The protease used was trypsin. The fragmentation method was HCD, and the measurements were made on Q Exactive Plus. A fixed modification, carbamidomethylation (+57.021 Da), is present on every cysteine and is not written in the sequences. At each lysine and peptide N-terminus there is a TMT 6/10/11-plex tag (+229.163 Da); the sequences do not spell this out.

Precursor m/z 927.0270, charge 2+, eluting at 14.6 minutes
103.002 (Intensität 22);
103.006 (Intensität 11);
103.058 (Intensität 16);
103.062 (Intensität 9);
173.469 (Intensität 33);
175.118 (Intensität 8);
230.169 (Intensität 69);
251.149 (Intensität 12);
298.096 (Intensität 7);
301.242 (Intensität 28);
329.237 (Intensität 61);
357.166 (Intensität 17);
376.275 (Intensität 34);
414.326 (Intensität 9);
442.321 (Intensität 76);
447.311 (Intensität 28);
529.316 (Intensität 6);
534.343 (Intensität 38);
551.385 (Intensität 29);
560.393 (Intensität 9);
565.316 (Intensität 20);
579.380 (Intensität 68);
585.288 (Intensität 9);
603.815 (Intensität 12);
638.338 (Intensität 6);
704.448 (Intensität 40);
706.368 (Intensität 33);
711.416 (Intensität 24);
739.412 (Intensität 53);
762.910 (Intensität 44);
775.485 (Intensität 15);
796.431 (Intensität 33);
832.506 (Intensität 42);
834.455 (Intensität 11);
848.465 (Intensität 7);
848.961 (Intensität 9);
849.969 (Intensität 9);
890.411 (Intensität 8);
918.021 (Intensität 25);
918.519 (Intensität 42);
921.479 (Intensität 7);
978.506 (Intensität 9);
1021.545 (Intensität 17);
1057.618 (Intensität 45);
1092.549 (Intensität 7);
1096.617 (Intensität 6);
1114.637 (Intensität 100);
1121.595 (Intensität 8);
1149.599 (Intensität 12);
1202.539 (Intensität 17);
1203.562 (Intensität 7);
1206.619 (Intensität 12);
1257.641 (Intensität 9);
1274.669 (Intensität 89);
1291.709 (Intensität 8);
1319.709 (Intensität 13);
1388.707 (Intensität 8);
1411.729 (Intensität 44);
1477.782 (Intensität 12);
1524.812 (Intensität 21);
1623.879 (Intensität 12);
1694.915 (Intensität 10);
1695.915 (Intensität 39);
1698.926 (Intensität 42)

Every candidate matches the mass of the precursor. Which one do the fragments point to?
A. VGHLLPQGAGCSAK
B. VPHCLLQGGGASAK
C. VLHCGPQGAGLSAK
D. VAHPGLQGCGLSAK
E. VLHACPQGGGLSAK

C

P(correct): 0.99
Ions assigned: 376.275 (y1), 447.311 (y2), 534.343 (y3), 704.448 (y5), 775.485 (y6), 832.506 (y7), 1057.618 (y9), 529.316 (y9²⁺), 1114.637 (y10), 1274.669 (y11), 1411.729 (y12), 706.368 (y12²⁺), 1524.812 (y13), 762.910 (y13²⁺), 329.237 (b1), 442.321 (b2), 579.380 (b3), 739.412 (b4), 796.431 (b5), 1021.545 (b7), 1149.599 (b9), 1206.619 (b10), 603.815 (b10²⁺), 1319.709 (b11), 1477.782 (b13), 1257.641 (y11-NH3), 301.242 (a1), 414.326 (a2), 551.385 (a3), 711.416 (a4), 1291.709 (a11), 918.021 (precursor-H2O²⁺), 918.519 (precursor-NH3²⁺), 251.149 (int(LH)), 298.096 (int(HC)), 230.169 (intact tag)